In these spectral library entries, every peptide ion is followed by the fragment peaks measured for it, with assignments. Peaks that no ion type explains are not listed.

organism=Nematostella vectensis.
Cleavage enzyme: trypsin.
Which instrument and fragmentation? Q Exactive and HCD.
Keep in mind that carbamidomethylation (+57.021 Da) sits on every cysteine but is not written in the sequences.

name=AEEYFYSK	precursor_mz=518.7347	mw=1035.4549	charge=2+
m/z (Th)|Height|label
84.045|115|imm E-H2O
84.081|150|imm K-NH3
102.055|421|imm E
120.081|280|imm F
129.102|202|y1-H2O
130.086|98|y1-NH3
136.076|302|imm Y
147.113|174|y1
173.092|1000|a2
201.087|622|b2
216.134|59|y2-H2O
234.145|283|y2
265.118|35|internal EY-CO
283.144|64|internal YF-CO
293.113|109|internal EY
311.138|79|internal YF
330.130|62|b3
397.208|269|y3
422.169|48|internal EYF-H2O
440.180|81|internal EYF
544.275|175|y4
707.338|182|y5
818.367|66|y6-H2O
836.382|213|y6
947.409|30|y7-H2O
Confidence: 0.99

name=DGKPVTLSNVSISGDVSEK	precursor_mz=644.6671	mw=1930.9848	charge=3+
m/z (Th)|Height|label
147.113|295|y1
283.141|221|b3-H2O
301.152|123|b3
315.165|193|internal LSN
363.188|234|y3
462.255|247|y4
497.268|120|b5
580.311|143|b6-H2O
598.320|195|b6
634.303|482|y6
711.402|245|b7
721.335|999|y7
798.432|152|b8
834.417|421|y8
880.463|462|y17 2+
912.481|387|b9
921.451|1000|y9
1080.569|144|b11-H2O
Confidence: 0.99

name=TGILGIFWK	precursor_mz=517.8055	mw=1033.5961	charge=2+
m/z (Th)|Height|label
74.061|131|a1
84.081|41|imm K-NH3
86.097|1000|imm L/I
120.081|109|imm F
129.102|60|y1-H2O
130.086|46|y1-NH3
131.082|34|a2
143.118|30|internal GI-CO
147.113|86|y1
159.077|90|b2
159.092|47|imm W
171.113|22|internal GI
199.180|48|internal IL-CO
227.175|23|internal IL
244.165|18|a3
254.149|17|b3-H2O
272.160|137|b3
284.197|33|internal GIL
306.160|15|internal FW-CO
318.181|43|internal GIF
333.192|108|y2
334.155|24|internal FW
341.219|12|internal GILG
431.267|14|internal LGIF
480.261|61|y3
504.262|16|internal GIFW
650.365|134|y5
763.449|124|y6
933.564|14|y8
Confidence: 0.99